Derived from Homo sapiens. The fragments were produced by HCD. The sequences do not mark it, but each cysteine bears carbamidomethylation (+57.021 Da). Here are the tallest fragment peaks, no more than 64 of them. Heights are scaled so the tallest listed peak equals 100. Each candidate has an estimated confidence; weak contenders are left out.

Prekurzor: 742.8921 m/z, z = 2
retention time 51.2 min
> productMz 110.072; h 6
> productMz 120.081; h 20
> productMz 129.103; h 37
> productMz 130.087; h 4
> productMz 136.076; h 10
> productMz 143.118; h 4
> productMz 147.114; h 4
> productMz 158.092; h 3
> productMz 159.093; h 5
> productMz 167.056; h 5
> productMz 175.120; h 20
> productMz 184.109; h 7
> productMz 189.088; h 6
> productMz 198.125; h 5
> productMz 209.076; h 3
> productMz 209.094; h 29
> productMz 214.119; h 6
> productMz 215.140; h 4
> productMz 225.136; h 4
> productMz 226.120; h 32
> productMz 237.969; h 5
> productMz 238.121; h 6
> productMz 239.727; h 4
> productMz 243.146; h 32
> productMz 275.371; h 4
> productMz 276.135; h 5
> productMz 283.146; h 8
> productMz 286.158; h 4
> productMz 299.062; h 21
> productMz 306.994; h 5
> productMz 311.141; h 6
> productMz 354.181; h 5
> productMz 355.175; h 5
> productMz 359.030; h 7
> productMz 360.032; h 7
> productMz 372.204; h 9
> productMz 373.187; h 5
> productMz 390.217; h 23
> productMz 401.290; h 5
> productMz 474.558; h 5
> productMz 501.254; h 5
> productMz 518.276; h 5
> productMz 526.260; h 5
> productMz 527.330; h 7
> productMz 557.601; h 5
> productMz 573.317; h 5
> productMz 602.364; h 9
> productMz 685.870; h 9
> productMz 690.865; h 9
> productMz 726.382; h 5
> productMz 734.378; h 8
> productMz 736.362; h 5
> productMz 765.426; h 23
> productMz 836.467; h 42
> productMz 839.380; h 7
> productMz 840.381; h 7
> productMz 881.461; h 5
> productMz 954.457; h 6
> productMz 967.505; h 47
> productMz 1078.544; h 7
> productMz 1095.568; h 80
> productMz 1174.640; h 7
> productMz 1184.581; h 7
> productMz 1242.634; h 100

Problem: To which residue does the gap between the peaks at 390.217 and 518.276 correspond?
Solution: The residue matching the gap of 128.059 is glutamine (Q), residue mass 128.059.

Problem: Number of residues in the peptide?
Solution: It contains 12 residues.

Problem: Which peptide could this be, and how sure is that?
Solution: NKFQMAYSNLLR, probability 99%

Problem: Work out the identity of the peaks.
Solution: 120.08 [imm(F)], 136.08 [imm(Y)], 158.09 [y1-NH3], 175.12 [y1], 225.14 [b2-H2O], 226.12 [b2-NH3], 243.15 [b2], 276.14 [internal FQ], 372.20 [b3-H2O], 373.19 [b3-NH3], 390.22 [b3], 401.29 [y3], 501.25 [b4-NH3], 518.28 [b4], 602.36 [y5], 685.87 [y11^2], 734.38 [p-NH3^2], 765.43 [y6], 836.47 [y7], 967.51 [y8], 1078.54 [y9-NH3], 1095.57 [y9], 1242.63 [y10]